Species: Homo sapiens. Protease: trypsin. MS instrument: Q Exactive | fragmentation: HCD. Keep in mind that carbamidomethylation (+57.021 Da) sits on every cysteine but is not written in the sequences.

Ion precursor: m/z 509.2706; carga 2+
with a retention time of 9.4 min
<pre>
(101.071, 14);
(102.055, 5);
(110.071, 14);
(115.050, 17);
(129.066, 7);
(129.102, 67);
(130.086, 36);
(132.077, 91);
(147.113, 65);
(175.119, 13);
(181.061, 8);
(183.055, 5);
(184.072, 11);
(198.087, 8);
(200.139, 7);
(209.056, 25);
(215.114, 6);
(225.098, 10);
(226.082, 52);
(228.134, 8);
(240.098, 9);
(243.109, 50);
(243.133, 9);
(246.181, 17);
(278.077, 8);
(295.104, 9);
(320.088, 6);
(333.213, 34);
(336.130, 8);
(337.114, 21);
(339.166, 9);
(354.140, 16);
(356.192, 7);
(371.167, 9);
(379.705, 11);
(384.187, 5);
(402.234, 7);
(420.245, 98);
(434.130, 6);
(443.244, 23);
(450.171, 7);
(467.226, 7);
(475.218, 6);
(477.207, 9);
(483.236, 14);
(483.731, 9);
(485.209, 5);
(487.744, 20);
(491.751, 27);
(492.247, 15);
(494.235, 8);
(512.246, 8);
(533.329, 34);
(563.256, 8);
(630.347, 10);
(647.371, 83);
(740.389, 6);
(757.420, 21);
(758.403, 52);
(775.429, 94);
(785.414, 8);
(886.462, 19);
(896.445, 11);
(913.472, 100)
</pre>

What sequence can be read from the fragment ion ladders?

The precursor is at m/z 509.2706, its charge is 2+, and its neutral mass is 1016.527 Da.

y ladder, read from the C-terminal end, beginning with water plus a proton (19.018):
y1 147.113: +128.095 = K
y2 246.181: +99.068 = V
y3 333.213: +87.032 = S
y4 420.245: +87.032 = S
y5 533.329: +113.084 = L/I
y6 647.371: +114.042 = N
y7 775.429: +128.058 = Q
What remains between the final y ion and the whole peptide (MH+)? 242.10 = a mass that would fit N + Q

b ladder, read from the N-terminal end, beginning with a proton (1.007):
b2 243.109: +242.102 = a mass that would fit N + Q
b3 371.167: +128.058 = Q
b4 485.209: +114.042 = N

From these steps alone: [gap 242.102]QNLSSVK. Any L could be I.

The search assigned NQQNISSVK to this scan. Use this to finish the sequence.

NQ weighs 242.102, for the gap of 242.102.
Total: 1016.525 Da calculated, 1016.527 Da from the precursor.

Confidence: secure
Matched peaks: [(147.113, "y1"), (246.181, "y2"), (333.213, "y3"), (420.245, "y4"), (533.329, "y5"), (647.371, "y6"), (775.429, "y7"), (243.109, "b2"), (371.167, "b3"), (485.209, "b4"), (129.102, "y1-H2O"), (130.086, "y1-NH3"), (402.234, "y4-H2O"), (630.347, "y6-NH3"), (757.420, "y7-H2O"), (758.403, "y7-NH3"), (379.705, "y7-NH3 2+"), (886.462, "y8-NH3"), (443.244, "y8-H2O 2+"), (225.098, "b2-H2O"), (226.082, "b2-NH3"), (354.140, "b3-NH3"), (215.114, "a2"), (200.139, "internal NI-CO"), (228.134, "internal NI"), (356.192, "internal QNI"), (101.071, "Imm-Q")]